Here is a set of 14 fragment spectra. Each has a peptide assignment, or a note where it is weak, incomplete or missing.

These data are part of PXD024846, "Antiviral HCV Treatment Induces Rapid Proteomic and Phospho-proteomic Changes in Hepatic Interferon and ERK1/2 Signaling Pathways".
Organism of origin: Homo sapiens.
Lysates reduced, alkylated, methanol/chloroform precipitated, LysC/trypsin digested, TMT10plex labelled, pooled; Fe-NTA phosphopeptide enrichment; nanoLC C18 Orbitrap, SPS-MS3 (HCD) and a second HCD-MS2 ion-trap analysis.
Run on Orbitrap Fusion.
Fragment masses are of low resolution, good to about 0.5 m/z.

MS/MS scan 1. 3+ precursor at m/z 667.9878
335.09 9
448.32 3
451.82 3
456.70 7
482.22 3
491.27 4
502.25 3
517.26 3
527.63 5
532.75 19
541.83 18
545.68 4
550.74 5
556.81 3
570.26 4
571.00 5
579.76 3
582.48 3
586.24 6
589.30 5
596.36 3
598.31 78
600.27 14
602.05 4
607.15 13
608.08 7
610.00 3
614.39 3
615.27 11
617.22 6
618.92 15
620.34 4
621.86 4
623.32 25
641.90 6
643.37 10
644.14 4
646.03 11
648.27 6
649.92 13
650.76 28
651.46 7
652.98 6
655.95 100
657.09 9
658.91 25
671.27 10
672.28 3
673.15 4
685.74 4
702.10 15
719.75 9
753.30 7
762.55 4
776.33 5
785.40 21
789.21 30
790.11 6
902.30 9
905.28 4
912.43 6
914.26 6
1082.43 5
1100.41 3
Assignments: 335.09 y2 | 615.27 y4 | 702.10 y5 | 789.21 y6 | 902.30 y7 | 502.25 y8²⁺ | 545.68 y9²⁺ | 589.30 y10²⁺ | 600.27 b3 | 671.27 b4 | 912.43 b7 | 1100.41 b9 | 550.74 b9²⁺ | 607.15 b10²⁺ | 650.76 b11²⁺ | 517.26 y4-H3PO4 | 617.22 y12-H3PO4²⁺ | 541.83 b9-H2O²⁺ | 598.31 b10-H2O²⁺ | 785.40 b14-H3PO4²⁺ | 643.37 a4 | 672.28 b4 iso1 | 790.11 y6 iso1
Assignment: [TMT6plex]-LEQAPGSSTLSSS[Phospho]LC[Carbamidomethyl]R (confidence 0.75); or [TMT6plex]-LEQAPGSSTLSS[Phospho]SLC[Carbamidomethyl]R (confidence 0.15); or [TMT6plex]-LEQAPGSSTLS[Phospho]SSLC[Carbamidomethyl]R (confidence 0.10)
Same sequence; the site is what is uncertain.
Observed mass: 2000.942 Da

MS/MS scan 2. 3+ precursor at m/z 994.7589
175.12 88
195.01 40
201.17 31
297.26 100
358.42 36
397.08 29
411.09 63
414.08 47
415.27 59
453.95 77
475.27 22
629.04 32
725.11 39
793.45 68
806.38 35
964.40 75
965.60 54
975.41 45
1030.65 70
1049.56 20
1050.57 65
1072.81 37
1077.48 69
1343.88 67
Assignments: -
Assignment: unknown
Observed mass: 2981.255 Da

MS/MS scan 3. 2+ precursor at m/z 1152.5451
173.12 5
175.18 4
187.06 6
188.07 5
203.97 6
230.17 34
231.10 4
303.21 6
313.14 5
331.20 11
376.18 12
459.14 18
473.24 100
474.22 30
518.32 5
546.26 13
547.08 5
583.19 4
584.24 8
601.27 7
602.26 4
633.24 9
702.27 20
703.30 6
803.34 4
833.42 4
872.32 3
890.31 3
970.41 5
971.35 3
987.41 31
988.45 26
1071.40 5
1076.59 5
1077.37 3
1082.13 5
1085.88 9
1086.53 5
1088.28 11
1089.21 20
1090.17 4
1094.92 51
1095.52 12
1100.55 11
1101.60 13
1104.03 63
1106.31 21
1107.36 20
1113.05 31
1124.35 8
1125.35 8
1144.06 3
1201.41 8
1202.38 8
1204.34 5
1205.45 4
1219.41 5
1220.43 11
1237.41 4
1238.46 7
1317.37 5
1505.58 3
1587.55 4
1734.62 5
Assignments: 376.18 y1 | 473.24 y2 | 601.27 y3 | 803.34 y5 | 890.31 y6 | 987.41 y7 | 1100.55 y8 | 331.20 b1 | 459.14 b2 | 546.26 b3 | 633.24 b4 | 1089.21 b7 | 1204.34 b8 | 1317.37 b9 | 583.19 y3-H2O | 584.24 y3-NH3 | 872.32 y6-H2O | 970.41 y7-NH3 | 1071.40 b7-H2O | 1106.31 b8-H3PO4 | 1219.41 b9-H3PO4 | 303.21 a1 | 518.32 a3 | 702.27 b5-H3PO4 or y4 | 1104.03 parent-H3PO4²⁺ | 474.22 y2 iso1 | 547.08 b3 iso1 | 602.26 y3 iso1 | 971.35 y7-NH3 iso1 | 1090.17 b7 iso1 | 1205.45 b8 iso1
Assignment: [TMT6plex]-TQSSS[Phospho]C[Carbamidomethyl]EDLPSTTQPK[TMT6plex] (confidence 0.85); or [TMT6plex]-TQSS[Phospho]SC[Carbamidomethyl]EDLPSTTQPK[TMT6plex] (confidence 0.10)
Same sequence; the site is what is uncertain.
Mods: a TMT 6/10/11-plex tag on the N-terminus, phosphorylation on S5, carbamidomethylation on C6 and a TMT 6/10/11-plex tag on K16
Formula: C86[13C]8H157N22[15N]2O38PS
Intensity explained: 57%
Bond coverage: 12 of 15
Observed mass: 2303.076 Da

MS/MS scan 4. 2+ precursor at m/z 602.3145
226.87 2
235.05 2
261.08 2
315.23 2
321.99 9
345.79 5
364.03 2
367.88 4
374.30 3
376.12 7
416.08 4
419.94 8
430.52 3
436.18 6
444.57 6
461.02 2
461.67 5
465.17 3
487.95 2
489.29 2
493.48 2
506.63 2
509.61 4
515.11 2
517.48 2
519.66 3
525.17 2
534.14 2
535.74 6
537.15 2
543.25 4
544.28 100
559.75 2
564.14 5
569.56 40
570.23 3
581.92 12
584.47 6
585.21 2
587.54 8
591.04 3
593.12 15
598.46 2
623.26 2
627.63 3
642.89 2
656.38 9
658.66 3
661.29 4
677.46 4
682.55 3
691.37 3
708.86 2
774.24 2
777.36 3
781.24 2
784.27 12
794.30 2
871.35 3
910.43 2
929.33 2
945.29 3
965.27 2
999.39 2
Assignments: 419.94 y3 | 661.29 y5 | 774.24 y6 | 543.25 b3 | 656.38 b4 | 784.27 b5 | 871.35 b6 | 235.05 y2-H3PO4 | 321.99 y3-H3PO4 | 777.36 y7-H3PO4 | 525.17 b3-H2O | 593.12 parent-H2O²⁺
Assignment: [TMT6plex]-VTLLQSS[Phospho]F (confidence 0.98)
Mods: a TMT 6/10/11-plex tag on the N-terminus and phosphorylation on S7
Formula: C49[13C]4H88N10[15N]O18P
Intensity explained: 20%
Bond coverage: 5 of 7
Protein's organism: Homo sapiens
Observed mass: 1202.614 Da

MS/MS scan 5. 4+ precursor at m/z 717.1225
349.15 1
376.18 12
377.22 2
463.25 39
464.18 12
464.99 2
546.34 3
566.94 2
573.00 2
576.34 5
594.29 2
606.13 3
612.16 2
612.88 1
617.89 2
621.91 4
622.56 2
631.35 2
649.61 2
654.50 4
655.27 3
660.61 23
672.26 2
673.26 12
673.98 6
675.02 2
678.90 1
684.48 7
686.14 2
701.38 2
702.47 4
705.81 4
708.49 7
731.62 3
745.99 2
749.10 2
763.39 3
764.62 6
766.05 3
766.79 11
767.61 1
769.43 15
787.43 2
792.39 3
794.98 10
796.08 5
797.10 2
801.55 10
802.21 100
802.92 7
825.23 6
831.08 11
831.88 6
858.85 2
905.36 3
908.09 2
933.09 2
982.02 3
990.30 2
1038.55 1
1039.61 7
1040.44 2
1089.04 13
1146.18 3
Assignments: 376.18 y1 | 463.25 y2 | 576.34 y3 | 801.55 y17³⁺ | 673.26 b7²⁺ | 766.79 b9²⁺ | 794.98 b10²⁺ | 1039.61 b15-H3PO4²⁺
Assignment: [TMT6plex]-FSM[Oxidation]PS[Phospho]LK[TMT6plex]GEGPEFDVNLSK[TMT6plex] (confidence 0.90); or [TMT6plex]-FS[Phospho]M[Oxidation]PSLK[TMT6plex]GEGPEFDVNLSK[TMT6plex] (confidence 0.05)
Same sequence; the site is what is uncertain.
Mods: a TMT 6/10/11-plex tag on the N-terminus, oxidation on M3, phosphorylation on S5, a TMT 6/10/11-plex tag on K7 and a TMT 6/10/11-plex tag on K19
Formula: C117[13C]12H205N25[15N]3O40PS
Intensity explained: 25%
Bond coverage: 7 of 18
Protein's organism: Homo sapiens
Observed mass: 2864.461 Da

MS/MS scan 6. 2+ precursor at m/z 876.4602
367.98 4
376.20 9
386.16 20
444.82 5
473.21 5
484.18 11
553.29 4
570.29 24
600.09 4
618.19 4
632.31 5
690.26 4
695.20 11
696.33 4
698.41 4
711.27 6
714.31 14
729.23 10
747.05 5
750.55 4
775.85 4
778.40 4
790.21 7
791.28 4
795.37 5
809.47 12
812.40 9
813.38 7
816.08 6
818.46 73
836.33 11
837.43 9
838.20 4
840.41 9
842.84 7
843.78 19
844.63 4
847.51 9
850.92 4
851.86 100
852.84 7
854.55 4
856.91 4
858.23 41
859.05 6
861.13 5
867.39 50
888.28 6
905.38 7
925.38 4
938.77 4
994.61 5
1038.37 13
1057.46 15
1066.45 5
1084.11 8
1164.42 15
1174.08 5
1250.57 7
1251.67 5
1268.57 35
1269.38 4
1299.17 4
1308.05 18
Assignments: 376.20 y1 | 473.21 y2 | 570.29 y3 | 714.31 y5 | 1057.46 y8 | 1268.57 y10 | 484.18 b2 | 695.20 b4 | 1038.37 b7 | 795.37 y6-H2O | 1250.57 y10-H2O | 386.16 b2-H3PO4 | 1164.42 b9-H2O | 867.39 parent-H2O²⁺ | 1269.38 y10 iso1
Assignment: [TMT6plex]-SS[Phospho]PNPFVGSPPK[TMT6plex] (confidence 0.85); or [TMT6plex]-S[Phospho]SPNPFVGSPPK[TMT6plex] (confidence 0.15)
Same sequence; the site is what is uncertain.
Mods: a TMT 6/10/11-plex tag on the N-terminus, phosphorylation on S2 and a TMT 6/10/11-plex tag on K12
Formula: C71[13C]8H125N16[15N]2O24P
Intensity explained: 32%
Bond coverage: 6 of 11
Protein's organism: Homo sapiens
Observed mass: 1750.906 Da

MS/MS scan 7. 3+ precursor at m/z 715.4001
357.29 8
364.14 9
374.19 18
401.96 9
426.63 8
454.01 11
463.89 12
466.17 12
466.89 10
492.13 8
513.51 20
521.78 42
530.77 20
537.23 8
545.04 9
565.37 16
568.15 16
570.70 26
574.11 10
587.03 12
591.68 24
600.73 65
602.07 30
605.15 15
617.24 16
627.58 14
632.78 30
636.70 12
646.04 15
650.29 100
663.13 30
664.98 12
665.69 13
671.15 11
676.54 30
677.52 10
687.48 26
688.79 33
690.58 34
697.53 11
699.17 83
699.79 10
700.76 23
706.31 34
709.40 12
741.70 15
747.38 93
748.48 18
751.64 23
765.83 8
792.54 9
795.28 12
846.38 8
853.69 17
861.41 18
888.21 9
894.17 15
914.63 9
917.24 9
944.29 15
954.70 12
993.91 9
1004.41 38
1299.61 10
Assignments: 466.17 y4 | 537.23 y5 | 650.29 y6 | 747.38 y7 | 374.19 y7²⁺ | 846.38 y8 | 1004.41 y10 | 617.24 y12²⁺ | 513.51 b5²⁺ | 570.70 b6²⁺ | 699.79 b9²⁺ | 364.14 b3-H3PO4²⁺ | 521.78 b6-H3PO4²⁺ | 565.37 b7-H3PO4²⁺ | 600.73 b8-H3PO4²⁺ | 1299.61 b9-H3PO4 | 690.58 b9-H2O²⁺ | 888.21 b14-H3PO4²⁺ or b13²⁺ | 709.40 parent-H2O³⁺ | 748.48 y7 iso1
Assignment: [TMT6plex]-K[TMT6plex]AS[Phospho]SLDSAVPIAPPPR (confidence 0.85); or [TMT6plex]-K[TMT6plex]ASS[Phospho]LDSAVPIAPPPR (confidence 0.15)
Same sequence; the site is what is uncertain.
Mods: a TMT 6/10/11-plex tag on the N-terminus, a TMT 6/10/11-plex tag on K1 and phosphorylation on S3
Formula: C87[13C]8H161N22[15N]2O29P
Intensity explained: 43%
Bond coverage: 8 of 15
Protein's organism: Homo sapiens
Observed mass: 2143.178 Da

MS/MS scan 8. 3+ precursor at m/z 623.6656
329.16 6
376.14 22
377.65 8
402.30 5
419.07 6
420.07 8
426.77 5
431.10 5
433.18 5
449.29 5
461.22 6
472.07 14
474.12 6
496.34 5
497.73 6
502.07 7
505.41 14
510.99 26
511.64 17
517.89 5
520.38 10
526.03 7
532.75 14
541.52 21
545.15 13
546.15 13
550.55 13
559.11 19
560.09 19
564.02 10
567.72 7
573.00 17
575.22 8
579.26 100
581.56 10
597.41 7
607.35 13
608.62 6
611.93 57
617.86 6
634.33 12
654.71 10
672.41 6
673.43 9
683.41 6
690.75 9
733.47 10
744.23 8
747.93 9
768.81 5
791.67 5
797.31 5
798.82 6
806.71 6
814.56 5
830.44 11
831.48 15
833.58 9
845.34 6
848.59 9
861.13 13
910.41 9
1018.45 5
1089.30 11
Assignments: 472.07 y4 | 559.11 y5 | 672.41 y6 | 830.44 y8 | 1018.45 y10 | 520.38 b7²⁺ | 564.02 b8²⁺ | 798.82 b14-H3PO4²⁺
Assignment: [TMT6plex]-LFGHS[Phospho]STSALSAILR (confidence 0.75); or [TMT6plex]-LFGHSS[Phospho]TSALSAILR (confidence 0.10); or [TMT6plex]-LFGHSST[Phospho]SALSAILR (confidence 0.05)
Same sequence; the site is what is uncertain.
Protein's organism: Homo sapiens
Observed mass: 1867.975 Da

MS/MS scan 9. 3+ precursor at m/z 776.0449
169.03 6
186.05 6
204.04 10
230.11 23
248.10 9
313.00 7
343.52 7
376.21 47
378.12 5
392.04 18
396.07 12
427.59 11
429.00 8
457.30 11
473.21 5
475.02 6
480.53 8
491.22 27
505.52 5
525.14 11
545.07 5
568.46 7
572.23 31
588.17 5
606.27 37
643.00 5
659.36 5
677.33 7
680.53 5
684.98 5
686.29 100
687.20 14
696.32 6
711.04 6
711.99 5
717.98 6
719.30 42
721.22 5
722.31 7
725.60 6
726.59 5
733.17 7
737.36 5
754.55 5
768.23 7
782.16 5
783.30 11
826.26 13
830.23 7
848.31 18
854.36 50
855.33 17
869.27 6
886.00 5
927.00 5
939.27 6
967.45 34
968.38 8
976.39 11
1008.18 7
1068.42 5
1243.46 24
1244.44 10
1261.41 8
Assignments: 376.21 y1 | 491.22 y2 | 606.27 y3 | 719.30 y4 | 848.31 y5 | 976.39 y6 | 457.30 b3 | 572.23 b4 | 686.29 b5 | 783.30 b6 | 392.04 b6²⁺ | 854.36 b7 | 427.59 b7²⁺ | 967.45 b8 | 1068.42 b9 | 473.21 y2-H2O | 588.17 y3-H2O | 687.20 b5 iso1 | 855.33 b7 iso1 | 968.38 b8 iso1
Assignment: [TMT6plex]-GGIDNPAITS[Phospho]DQELDDK[TMT6plex] (confidence 0.85); or [TMT6plex]-GGIDNPAIT[Phospho]SDQELDDK[TMT6plex] (confidence 0.15)
Same sequence; the site is what is uncertain.
Mods: a TMT 6/10/11-plex tag on the N-terminus, phosphorylation on S10 and a TMT 6/10/11-plex tag on K17
Formula: C89[13C]8H159N22[15N]2O39P
Intensity explained: 60%
Bond coverage: 13 of 16
Protein's organism: Homo sapiens
Observed mass: 2325.113 Da

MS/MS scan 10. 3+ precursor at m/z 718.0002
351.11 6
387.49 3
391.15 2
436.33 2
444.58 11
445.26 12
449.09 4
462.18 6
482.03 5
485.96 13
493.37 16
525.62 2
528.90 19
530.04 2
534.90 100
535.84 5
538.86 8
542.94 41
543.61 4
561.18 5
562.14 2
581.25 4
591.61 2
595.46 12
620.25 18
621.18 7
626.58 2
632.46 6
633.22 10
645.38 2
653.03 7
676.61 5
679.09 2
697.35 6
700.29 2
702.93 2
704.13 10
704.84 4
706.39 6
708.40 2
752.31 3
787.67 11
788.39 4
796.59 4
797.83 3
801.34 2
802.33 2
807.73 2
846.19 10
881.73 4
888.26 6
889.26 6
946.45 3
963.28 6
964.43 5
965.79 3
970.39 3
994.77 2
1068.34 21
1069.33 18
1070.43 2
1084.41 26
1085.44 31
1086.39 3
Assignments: 620.25 y6 | 801.34 y7 | 1068.34 y10 | 534.90 y10²⁺ | 633.22 y12²⁺ | 482.03 b2 | 888.26 b5 | 444.58 b5²⁺ | 493.37 b6²⁺ | 1084.41 b7 | 542.94 b7²⁺ | 970.39 y10-H3PO4 | 485.96 y9²⁺ or y10-H3PO4²⁺ | 621.18 y6 iso1 | 1069.33 y10 iso1
Assignment: [TMT6plex]-DHYQDPVPGIT[Phospho]PSSSSR (confidence 0.65); or [TMT6plex]-DHYQDPVPGITPS[Phospho]SSSR (confidence 0.15); or [TMT6plex]-DHYQDPVPGITPSSS[Phospho]SR (confidence 0.05); or [TMT6plex]-DHYQDPVPGITPSS[Phospho]SSR (confidence 0.05)
Same sequence; the site is what is uncertain.
Protein's organism: Homo sapiens
Observed mass: 2150.979 Da

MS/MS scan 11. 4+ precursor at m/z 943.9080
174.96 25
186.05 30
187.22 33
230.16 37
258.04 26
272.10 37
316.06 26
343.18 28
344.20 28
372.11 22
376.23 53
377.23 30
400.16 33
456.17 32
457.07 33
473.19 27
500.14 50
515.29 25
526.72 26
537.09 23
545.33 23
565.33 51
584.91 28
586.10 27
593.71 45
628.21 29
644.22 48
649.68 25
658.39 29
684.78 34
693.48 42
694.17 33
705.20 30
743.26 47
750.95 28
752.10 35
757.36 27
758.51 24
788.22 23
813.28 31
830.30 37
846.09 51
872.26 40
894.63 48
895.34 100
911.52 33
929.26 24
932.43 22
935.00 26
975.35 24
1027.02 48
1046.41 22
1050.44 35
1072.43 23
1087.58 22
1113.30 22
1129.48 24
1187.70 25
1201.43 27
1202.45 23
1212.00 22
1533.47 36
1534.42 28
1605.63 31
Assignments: -
Assignment: unidentified
Observed mass: 3771.603 Da

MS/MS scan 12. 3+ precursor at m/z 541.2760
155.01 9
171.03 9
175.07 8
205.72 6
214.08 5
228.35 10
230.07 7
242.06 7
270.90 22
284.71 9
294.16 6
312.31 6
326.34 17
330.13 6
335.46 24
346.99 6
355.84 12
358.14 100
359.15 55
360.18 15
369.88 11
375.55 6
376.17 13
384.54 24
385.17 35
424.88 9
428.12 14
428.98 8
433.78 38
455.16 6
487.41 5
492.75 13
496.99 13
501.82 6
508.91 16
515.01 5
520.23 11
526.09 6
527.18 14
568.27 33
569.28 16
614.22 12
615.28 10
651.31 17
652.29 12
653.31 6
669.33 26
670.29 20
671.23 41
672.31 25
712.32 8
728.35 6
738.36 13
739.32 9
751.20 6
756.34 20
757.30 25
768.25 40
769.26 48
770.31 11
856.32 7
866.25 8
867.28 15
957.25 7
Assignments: 175.07 y1 | 359.15 y3 | 526.09 y4 | 712.32 y6 | 769.26 y7 | 385.17 y7²⁺ | 866.25 y8 | 433.78 y8²⁺ | 358.14 b1 | 455.16 b2 | 568.27 b3 | 669.33 b4 | 756.34 b5 | 527.18 y5-H3PO4 | 614.22 y6-H3PO4 | 751.20 y7-H2O | 376.17 y7-H2O²⁺ | 651.31 b4-H2O | 738.36 b5-H2O | 330.13 a1 | 728.35 a5 | 428.12 y4-H3PO4 or y9-H3PO4²⁺ | 508.91 parent-H3PO4³⁺ | 360.18 y3 iso1 | 569.28 b3 iso1 | 770.31 y7 iso1
Assignment: [TMT6plex]-QPLTSPGSVS[Phospho]PSR (confidence 0.95)
Mods: a TMT 6/10/11-plex tag on the N-terminus and phosphorylation on S10
Formula: C63[13C]4H114N18[15N]O25P
Intensity explained: 53%
Bond coverage: 10 of 12
Protein's organism: Homo sapiens
Observed mass: 1620.806 Da

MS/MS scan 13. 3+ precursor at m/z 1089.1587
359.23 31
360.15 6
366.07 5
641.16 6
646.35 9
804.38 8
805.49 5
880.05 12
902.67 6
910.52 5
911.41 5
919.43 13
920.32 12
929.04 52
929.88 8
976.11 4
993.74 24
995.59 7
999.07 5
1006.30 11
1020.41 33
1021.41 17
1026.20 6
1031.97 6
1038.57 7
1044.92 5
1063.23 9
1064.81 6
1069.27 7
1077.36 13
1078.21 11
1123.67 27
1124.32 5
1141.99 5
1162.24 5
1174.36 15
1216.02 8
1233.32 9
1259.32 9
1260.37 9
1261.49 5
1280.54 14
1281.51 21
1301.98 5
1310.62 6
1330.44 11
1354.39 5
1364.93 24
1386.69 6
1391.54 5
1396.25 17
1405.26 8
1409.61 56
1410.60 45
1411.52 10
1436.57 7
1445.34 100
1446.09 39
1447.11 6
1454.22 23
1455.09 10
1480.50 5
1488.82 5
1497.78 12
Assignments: 359.23 y3 | 646.35 y6 | 1259.32 y11 | 929.04 y17²⁺ | 993.74 y18²⁺ | 1123.67 y20²⁺ | 1174.36 y21²⁺ | 804.38 b5 | 919.43 b6 | 1020.41 b7 | 1280.54 b9 | 1409.61 b10 | 1310.62 b21²⁺ | 1454.22 b24²⁺ | 1497.78 b25²⁺ | 1391.54 b10-H2O | 1405.26 b24-H3PO4²⁺ | 880.05 y17-H3PO4²⁺ or y16²⁺ | 1445.34 y13 or b24-H2O²⁺ | 360.15 y3 iso1 | 1021.41 b7 iso1 | 1410.60 b10 iso1
Assignment: [TMT6plex]-GIQLYDTPYEPEGQSVDS[Phospho]DSESTVSPR (confidence 0.40); or [TMT6plex]-GIQLYDTPYEPEGQSVDSDS[Phospho]ESTVSPR (confidence 0.35); or [TMT6plex]-GIQLYDTPYEPEGQS[Phospho]VDSDSESTVSPR (confidence 0.20)
Same sequence; the site is what is uncertain.
Protein's organism: Homo sapiens
Observed mass: 3264.454 Da

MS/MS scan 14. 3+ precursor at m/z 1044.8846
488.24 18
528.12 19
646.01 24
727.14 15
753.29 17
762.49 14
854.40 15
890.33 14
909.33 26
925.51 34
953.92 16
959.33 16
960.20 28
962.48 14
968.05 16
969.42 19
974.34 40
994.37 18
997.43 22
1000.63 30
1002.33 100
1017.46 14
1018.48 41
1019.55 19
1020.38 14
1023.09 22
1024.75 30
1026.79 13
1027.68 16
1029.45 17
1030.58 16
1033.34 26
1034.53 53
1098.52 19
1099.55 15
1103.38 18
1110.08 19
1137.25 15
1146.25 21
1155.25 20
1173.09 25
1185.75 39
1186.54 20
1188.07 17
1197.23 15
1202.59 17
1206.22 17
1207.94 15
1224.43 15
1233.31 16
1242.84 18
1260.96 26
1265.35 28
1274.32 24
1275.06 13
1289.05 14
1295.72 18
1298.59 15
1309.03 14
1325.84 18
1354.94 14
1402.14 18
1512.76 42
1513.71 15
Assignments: 488.24 y4 | 1098.52 y10 | 1185.75 y11 | 1298.59 y12 | 1512.76 y14 | 753.29 b12²⁺ | 974.34 b16²⁺ | 1018.48 b17²⁺ | 925.51 b16-H3PO4²⁺ | 1017.46 b18-H3PO4²⁺ | 1103.38 b20-H3PO4²⁺ | 1274.32 b23-H3PO4²⁺ | 1099.55 y10 iso1 | 1513.71 y14 iso1
Assignment: [TMT6plex]-VEEAS[Phospho]PGRPSSVDTLLSPTALIDSILR (confidence 0.50); or [TMT6plex]-VEEASPGRPSS[Phospho]VDTLLSPTALIDSILR (confidence 0.25); or [TMT6plex]-VEEASPGRPS[Phospho]SVDTLLSPTALIDSILR (confidence 0.20)
Same sequence; the site is what is uncertain.
Protein's organism: Homo sapiens
Observed mass: 3131.632 Da